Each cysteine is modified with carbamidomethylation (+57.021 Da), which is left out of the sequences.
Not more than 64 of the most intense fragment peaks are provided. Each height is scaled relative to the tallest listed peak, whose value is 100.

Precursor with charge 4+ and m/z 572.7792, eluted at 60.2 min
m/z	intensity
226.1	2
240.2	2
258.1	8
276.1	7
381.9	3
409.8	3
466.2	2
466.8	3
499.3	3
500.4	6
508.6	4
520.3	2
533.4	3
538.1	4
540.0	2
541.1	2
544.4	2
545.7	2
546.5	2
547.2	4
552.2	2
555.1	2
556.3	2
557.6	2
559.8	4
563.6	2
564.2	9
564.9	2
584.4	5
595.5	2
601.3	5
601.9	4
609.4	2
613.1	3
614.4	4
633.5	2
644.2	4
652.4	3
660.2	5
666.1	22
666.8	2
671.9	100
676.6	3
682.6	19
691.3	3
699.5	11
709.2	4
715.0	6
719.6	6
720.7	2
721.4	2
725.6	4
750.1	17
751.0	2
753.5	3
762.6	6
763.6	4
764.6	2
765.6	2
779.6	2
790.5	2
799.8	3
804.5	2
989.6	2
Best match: NEDKGFVTGLHTSHLNFDEK 0.99
Mods: none | Molecular formula: C100H150N28O34 | Backbone bonds with an ion: 7 of 19 | Protein: Uncharacterized hydrolase SAV1398 (SAV1398, Q99U87) | Position in protein: 345-364 | Species: Staphylococcus aureus | Precursor neutral mass: 2287.088 Da
What each peak is: 258.1 = y2-H2O; 276.1 = y2; 520.3 = y4-H2O; 614.4 = y10^2; 652.4 = y5; 666.1 = b18-NH3^3 or b18-H2O^3; 671.9 = b18^3; 682.6 = y18^3; 691.3 = b6; 699.5 = y12^2; 750.1 = y13^2

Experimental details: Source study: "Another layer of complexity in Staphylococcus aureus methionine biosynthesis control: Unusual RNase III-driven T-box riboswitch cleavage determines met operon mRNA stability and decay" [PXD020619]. The sample originates from Staphylococcus aureus subsp. aureus str. Newman. Peptides were produced with trypsin as the protease. Precursors were fragmented using CID. Fragment m/z values are accurate only to about 0.5.